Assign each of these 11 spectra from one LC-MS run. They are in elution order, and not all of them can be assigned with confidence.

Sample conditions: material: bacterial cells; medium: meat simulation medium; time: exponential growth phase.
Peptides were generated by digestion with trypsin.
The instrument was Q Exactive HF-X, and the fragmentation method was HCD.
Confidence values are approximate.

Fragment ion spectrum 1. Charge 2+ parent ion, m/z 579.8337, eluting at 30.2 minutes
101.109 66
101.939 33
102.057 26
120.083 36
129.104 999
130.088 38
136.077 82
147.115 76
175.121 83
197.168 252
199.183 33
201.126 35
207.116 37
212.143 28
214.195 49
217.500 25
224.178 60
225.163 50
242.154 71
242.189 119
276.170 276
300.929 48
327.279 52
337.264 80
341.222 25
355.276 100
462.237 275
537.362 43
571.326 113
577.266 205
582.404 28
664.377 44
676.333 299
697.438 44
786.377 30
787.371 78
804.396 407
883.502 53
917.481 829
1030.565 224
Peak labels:
175.121,y1 +R
276.170,y2 +T
462.237,y4 +GE
577.266,y5 +D
676.333,y6 +V
804.396,y7 +Q
917.481,y8 +I
1030.565,y9 +I
242.189,b2 +KI
355.276,b3 +I
582.404,b5 +QV
697.438,b6 +D
883.502,b8 +GE
786.377,y7-18
787.371,y7-17
224.178,b2-18
225.163,b2-17
337.264,b3-18
101.109,a1
214.195,a2
327.279,a3
571.326,p-17^2
242.154,internal-IQ
341.222,internal-IQV
102.057,imm(E)
Rank 1: KIIQVDGETR
Est. probability: 99%

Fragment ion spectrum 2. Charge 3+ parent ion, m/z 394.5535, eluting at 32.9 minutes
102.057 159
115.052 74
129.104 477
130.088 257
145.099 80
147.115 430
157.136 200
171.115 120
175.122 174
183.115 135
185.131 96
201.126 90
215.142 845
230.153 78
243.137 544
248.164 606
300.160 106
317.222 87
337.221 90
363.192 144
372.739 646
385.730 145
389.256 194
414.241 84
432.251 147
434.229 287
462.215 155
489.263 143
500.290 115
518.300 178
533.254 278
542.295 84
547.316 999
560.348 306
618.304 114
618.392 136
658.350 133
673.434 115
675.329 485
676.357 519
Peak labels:
175.122,y1 +R
389.256,y3 +TI
518.300,y4 +E
500.290,y4-18
462.215,b4-18
533.254,b5-18
102.057,a1
201.126,a2
Rank 1: EVNHALETIR
Est. probability: 90%

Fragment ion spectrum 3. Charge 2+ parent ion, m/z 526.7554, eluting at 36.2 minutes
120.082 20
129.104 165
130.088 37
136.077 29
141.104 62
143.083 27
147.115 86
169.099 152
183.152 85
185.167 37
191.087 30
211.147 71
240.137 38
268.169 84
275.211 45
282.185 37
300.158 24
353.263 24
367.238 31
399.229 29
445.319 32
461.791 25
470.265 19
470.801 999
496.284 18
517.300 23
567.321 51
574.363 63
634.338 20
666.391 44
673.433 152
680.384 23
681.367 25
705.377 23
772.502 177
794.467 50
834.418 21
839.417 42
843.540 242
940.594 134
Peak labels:
634.338,y6
705.377,y7 +A
834.418,y8 +E
191.087,a2
Rank 1: SMEAAMVTGR
Est. probability: 90%

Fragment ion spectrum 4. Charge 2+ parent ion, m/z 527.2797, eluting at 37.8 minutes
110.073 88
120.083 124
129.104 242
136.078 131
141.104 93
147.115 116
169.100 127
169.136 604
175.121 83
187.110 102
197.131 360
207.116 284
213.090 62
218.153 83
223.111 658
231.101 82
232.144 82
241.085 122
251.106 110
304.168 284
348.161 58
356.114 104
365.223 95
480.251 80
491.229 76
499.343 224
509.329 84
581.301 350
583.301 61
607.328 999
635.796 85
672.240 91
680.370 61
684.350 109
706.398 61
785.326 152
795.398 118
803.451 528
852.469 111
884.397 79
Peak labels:
175.121,y1 +R
607.328,y5
304.168,y5^2
706.398,y6 +V
803.451,y7 +P
251.106,b2 +SY
348.161,b3 +P
223.111,a2
136.078,imm(Y)
Rank 1: SYPVPYTAR
Est. probability: 98%
Probable second peptide in the scan: EEDVTDFAK, charge 2, m/z 527.25; its peaks: y1 147.115, y2 218.153, y3 365.223, y4 480.251, y5 581.301, y6 680.370, y7 795.398

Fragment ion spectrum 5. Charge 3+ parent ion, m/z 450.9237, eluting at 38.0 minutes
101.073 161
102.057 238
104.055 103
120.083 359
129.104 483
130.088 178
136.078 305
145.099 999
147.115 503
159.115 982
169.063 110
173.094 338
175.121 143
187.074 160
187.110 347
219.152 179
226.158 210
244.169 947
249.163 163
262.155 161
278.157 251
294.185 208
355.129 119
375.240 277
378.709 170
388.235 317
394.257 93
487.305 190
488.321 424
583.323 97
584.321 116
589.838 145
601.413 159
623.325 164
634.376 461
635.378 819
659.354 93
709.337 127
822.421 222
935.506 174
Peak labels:
147.115,y1 +K
244.169,y2 +P
589.838,y12^2
173.094,b2 +TA
130.088,y1-17
145.099,a2
Rank 1: TADASGAHGIIIPK
Est. probability: 60%

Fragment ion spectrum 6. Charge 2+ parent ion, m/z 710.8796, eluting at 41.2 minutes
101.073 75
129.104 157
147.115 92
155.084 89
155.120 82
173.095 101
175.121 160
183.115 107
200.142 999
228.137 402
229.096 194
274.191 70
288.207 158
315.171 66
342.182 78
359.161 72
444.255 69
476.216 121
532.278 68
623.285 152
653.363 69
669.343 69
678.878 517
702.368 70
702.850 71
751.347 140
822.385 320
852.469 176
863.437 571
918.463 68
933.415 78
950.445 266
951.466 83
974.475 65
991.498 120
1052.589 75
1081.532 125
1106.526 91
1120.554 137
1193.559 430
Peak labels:
147.115,y1 +K
653.363,y11^2
702.368,p-17^2
Rank 1: DRVIVEGINM[Oxidation]MK
Est. probability: 35%
Competing matches: DRVIVEGINMM[Oxidation]K (20%)

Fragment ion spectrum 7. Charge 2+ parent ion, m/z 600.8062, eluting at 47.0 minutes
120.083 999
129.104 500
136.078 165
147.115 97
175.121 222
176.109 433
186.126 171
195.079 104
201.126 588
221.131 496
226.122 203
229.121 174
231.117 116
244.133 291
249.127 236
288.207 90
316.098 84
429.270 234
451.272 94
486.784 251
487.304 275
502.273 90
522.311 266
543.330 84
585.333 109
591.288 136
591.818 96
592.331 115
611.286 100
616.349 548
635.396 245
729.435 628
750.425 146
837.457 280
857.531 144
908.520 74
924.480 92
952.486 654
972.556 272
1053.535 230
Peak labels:
175.121,y1 +R
288.207,y2 +L
451.272,y3 +Y
522.311,y4 +A
635.396,y5 +I
750.425,y6 +D
837.457,y7 +S
952.486,y8 +D
1053.535,y9 +T
249.127,b2 +FT
231.117,b2-18
221.131,a2
201.126,internal-DI-28
229.121,internal-DI
120.083,imm(F)
136.078,imm(Y)
Rank 1: FTDSDIAYLR
Est. probability: 99%

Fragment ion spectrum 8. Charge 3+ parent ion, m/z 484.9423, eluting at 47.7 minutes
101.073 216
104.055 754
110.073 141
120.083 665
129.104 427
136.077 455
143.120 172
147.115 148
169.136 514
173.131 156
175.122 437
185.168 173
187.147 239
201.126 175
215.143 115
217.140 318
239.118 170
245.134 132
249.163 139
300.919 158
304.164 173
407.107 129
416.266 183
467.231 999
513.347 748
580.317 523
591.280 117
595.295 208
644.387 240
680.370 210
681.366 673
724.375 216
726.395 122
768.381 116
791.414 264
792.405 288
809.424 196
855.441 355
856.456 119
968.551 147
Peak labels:
175.122,y1 +R
304.164,y2 +E
467.231,y3 +Y
580.317,y4 +L
681.366,y5 +T
809.424,y6 +Q
513.347,b5
644.387,b6 +M
791.414,y6-18
792.405,y6-17
187.147,internal-TL-28
215.143,internal-TL
217.140,internal-LM-28
245.134,internal-LM
101.073,imm(Q)
104.055,imm(M)
136.077,imm(Y)
Rank 1: KTLGLMQTLYER
Est. probability: 99%

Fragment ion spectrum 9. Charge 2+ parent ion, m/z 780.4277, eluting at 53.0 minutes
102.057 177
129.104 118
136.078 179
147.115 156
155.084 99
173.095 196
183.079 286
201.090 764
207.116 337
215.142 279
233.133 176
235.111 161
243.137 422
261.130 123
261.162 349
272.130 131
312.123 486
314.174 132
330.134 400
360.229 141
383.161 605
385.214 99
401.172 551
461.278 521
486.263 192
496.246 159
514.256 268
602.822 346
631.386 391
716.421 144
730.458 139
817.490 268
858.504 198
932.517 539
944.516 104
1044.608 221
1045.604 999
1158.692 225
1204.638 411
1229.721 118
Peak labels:
147.115,y1 +K
261.162,y2 +N
360.229,y3 +V
461.278,y4 +T
631.386,y6 +GI
730.458,y7 +V
817.490,y8 +S
932.517,y9 +D
1045.604,y10 +L
1158.692,y11 +I
1229.721,y12 +A
201.090,b2 +EA
330.134,b3 +E
401.172,b4 +A
514.256,b5 +I
129.104,y1-18
183.079,b2-18
312.123,b3-18
383.161,b4-18
496.246,b5-18
102.057,a1
173.095,a2
486.263,a5
215.142,internal-IT
272.130,internal-AEA
314.174,internal-EAI
385.214,internal-AEAI
Rank 1: EAEAILDSVGITVNK at M+1
Est. probability: 90%

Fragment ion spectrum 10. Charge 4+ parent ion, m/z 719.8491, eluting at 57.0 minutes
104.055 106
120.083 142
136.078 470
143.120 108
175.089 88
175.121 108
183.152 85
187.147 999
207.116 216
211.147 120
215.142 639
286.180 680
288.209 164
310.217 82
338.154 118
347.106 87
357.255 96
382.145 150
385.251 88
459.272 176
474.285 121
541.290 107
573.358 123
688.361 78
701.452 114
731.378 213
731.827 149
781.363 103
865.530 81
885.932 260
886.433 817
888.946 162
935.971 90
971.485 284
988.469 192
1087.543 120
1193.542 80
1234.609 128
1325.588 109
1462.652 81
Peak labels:
175.121,y1 +R
731.378,y6
104.055,imm(M)
120.083,imm(F)
136.078,imm(Y)
Rank 1: QSDYDALAFVHHSFPEMAVNDVDIR
Est. probability: 60%

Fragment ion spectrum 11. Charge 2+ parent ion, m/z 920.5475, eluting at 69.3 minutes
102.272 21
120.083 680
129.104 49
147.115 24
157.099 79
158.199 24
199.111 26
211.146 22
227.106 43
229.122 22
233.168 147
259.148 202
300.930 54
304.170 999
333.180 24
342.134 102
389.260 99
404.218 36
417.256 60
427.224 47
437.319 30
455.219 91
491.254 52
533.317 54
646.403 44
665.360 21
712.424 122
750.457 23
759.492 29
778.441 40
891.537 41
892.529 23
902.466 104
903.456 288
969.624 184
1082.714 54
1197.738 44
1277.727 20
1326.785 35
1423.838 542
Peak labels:
147.115,y1 +K
533.317,y4 +SWI
646.403,y5 +L
759.492,y6 +L
969.624,y8 +PL
1082.714,y9 +L
1197.738,y10 +D
1326.785,y11 +E
1423.838,y12 +P
712.424,y12^2
157.099,b2 +GV
304.170,b3 +F
417.256,b4 +I
129.104,a2
389.260,a4
199.111,internal-PE-28
211.146,internal-IP
227.106,internal-PE
229.122,internal-DL
342.134,internal-PED
437.319,internal-LPLL
455.219,internal-IPED
665.360,internal-PEDLPL
120.083,imm(F)
Rank 1: GVFIPEDLPLLLSWIK
Est. probability: 99%